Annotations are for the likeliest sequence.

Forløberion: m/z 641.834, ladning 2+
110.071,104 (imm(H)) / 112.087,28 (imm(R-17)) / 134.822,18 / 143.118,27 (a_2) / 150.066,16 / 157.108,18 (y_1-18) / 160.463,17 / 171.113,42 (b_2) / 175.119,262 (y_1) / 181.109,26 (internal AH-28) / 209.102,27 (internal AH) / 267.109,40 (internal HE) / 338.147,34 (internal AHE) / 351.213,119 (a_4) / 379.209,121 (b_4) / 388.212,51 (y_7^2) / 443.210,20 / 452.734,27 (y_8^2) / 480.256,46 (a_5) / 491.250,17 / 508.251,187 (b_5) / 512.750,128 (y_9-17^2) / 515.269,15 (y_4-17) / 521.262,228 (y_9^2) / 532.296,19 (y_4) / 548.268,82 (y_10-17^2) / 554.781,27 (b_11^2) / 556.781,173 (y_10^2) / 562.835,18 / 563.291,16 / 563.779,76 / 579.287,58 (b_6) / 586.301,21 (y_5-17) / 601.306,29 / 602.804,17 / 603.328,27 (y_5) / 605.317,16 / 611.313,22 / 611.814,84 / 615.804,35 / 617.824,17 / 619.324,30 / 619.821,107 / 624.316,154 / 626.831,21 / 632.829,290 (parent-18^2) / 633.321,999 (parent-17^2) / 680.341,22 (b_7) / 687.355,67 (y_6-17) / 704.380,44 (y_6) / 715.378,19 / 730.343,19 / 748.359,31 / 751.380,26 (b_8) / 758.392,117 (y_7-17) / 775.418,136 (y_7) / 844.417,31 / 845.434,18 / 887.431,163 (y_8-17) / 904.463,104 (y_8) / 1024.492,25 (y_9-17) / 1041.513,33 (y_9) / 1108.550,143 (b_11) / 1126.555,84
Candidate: GLAHEATASNRR
Certainty: 99%
Other possibilities: none
Chemical formula: C51H87N21O18; Theoretical neutral mass: 1281.6538 Da; Explained intensity: 81%; Backbone bonds with an ion: 8 of 11; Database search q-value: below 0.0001; Protein match: Large ribosomal subunit protein bL9 (rplI, B2URE5); Residues: 37-48; Organism: Akkermansia muciniphila; Precursor neutral mass: 1281.653 Da

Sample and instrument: The sample was prepared from Akkermansia muciniphila ATCC BAA-835. The sample: strain: MucT (ATCC BAA-835); material: cells; medium: basal medium; treatment: vehicle control; time: 21 h. The digest was prepared with trypsin. The fragmentation method was HCD, and the measurements were made on Orbitrap Exploris 480.